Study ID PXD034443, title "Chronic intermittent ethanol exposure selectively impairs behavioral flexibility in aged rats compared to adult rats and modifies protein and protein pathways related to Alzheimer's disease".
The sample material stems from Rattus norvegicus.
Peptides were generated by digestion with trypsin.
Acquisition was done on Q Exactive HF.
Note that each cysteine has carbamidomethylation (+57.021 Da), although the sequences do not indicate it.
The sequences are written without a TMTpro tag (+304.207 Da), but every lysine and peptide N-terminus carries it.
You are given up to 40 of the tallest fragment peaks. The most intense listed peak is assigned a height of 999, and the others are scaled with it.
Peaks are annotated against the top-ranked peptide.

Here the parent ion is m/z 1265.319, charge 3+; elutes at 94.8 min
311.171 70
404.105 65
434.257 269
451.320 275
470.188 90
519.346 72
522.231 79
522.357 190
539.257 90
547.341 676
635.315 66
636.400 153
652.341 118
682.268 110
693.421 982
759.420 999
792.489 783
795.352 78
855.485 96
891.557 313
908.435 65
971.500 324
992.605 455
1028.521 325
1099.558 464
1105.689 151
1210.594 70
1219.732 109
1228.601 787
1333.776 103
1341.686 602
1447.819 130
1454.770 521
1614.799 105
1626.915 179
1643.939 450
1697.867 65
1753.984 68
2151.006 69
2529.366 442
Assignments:
internal PVN: 311.171
b1: 434.257
y1: 451.320
internal PDGAE: 470.188
a2: 519.346
y2: 522.357
internal PVNNN: 539.257
b2: 547.341
y3: 636.400
internal PVNNNL: 652.341
y4: 693.421
b4: 759.420
y5: 792.489
y6: 891.557
b6: 971.500
y7: 992.605
b7: 1028.521
b8: 1099.558
y8: 1105.689
b9-H2O: 1210.594
y9: 1219.732
b9: 1228.601
y10: 1333.776
b10: 1341.686
y11: 1447.819
b11: 1454.770
b12: 1614.799
y13-NH3: 1626.915
y13: 1643.939
y14-H2O: 1753.984
b16: 2151.006
Sequence: EIPDPDGAELLCCTFQPVNNNLTVVGNAK (very high, 99%)
Elemental formula: C152[13C]14H267N39[15N]4O53S2
Monoisotopic mass: 3792.9312 Da
Matched intensity: 90%
Bond coverage: 22 of 28
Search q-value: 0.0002
Organism: Rattus norvegicus